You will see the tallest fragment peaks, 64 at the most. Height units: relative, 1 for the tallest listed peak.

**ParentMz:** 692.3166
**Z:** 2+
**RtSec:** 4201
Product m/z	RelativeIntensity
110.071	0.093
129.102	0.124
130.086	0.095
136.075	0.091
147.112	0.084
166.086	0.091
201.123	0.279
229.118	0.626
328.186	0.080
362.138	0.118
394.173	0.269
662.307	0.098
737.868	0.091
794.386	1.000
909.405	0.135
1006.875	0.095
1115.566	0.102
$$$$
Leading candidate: VEVM[Oxidation]DPGFVC[Carbamidomethyl]SK
P(correct): 0.99
Monoisotopic mass: 1382.6210 Da | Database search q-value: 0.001 | Neutral mass: 1382.619 Da
Peak annotations:
147.112	y1
394.173	y3
794.386	y7
909.405	y8
229.118	b2
328.186	b3
129.102	y1-H2O
130.086	y1-NH3
201.123	a2
362.138	int VM[Oxidation]D

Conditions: Digestion was done with trypsin. Instrument of acquisition: Q Exactive Plus.